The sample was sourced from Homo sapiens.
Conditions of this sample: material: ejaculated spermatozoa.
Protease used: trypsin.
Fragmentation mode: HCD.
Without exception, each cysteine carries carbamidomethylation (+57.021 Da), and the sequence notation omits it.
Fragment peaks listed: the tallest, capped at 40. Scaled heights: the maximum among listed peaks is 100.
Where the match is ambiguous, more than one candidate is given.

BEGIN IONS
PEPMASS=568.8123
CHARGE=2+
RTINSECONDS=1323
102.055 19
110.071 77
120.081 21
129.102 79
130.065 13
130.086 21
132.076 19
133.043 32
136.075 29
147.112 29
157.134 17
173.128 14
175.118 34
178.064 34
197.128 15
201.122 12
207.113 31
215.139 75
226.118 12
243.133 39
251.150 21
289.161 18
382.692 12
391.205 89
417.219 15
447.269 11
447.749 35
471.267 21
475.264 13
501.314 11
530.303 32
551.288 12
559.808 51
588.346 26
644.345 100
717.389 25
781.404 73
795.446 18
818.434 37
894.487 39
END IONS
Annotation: 102.055 -> a1, 110.071 -> imm H, 175.118 -> y1, 215.139 -> a2, 243.133 -> b2, 251.150 -> LH internal, 289.161 -> y2, 382.692 -> y6-NH3++, 391.205 -> y6++, 417.219 -> y3, 447.749 -> y7++, 475.264 -> b4-H2O, 530.303 -> y4, 559.808 -> p-H2O++, 644.345 -> y5, 781.404 -> y6, 894.487 -> y7
Proposed sequence: EILHNLQNR - 99%
Mods: none
Precursor error: +0.2 ppm
Precursor neutral mass: 1135.610 Da
Stretches of unproven order: E1-I2